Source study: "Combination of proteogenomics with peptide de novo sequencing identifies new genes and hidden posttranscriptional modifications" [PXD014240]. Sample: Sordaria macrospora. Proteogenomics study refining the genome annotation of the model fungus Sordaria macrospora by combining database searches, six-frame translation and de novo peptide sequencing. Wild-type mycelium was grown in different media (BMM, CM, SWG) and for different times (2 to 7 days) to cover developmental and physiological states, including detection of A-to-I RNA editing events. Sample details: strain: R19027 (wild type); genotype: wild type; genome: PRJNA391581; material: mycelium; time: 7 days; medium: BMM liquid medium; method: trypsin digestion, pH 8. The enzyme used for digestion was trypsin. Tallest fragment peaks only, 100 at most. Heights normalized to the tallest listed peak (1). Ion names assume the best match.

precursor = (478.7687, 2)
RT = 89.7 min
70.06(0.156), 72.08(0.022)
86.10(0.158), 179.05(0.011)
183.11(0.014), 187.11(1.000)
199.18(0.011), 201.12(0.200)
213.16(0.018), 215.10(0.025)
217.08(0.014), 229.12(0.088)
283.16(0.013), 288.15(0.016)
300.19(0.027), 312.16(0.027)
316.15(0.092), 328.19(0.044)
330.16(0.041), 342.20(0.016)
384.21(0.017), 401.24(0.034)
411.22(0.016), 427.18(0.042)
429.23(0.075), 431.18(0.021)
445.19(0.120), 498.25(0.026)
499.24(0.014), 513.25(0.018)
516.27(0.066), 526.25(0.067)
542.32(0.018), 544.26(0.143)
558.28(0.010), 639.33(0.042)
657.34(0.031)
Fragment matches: 187.11 [y2 +PA], 300.19 [y3 +I], 229.12 [b2 +DL], 330.16 [b3 +T], 445.19 [b4 +D], 544.26 [b5 +V], 657.34 [b6 +I], 312.16 [b3-H2O], 427.18 [b4-H2O], 526.25 [b5-H2O], 639.33 [b6-H2O], 201.12 [a2], 516.27 [a5], 213.16 [int(VI)], 215.10 [int(DV)], 217.08 [int(TD)], 316.15 [int(TDV)], 328.19 [int(DVI)], 429.23 [int(LTDV)], 72.08 [imm(V)], 86.10 [imm(L/I)]
Ranked matches:
  DLTDVIIPA	0.99
Modified residues: none | Chemical formula: C43H73N9O15 | Theoretical neutral mass: 955.5226 Da | Precursor error: +0.2 ppm | Explained intensity: 85% | Cleavages seen: 6 of 8 | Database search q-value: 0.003 | Taxon: Sordaria macrospora | Peptide ends: one end was not made by the enzyme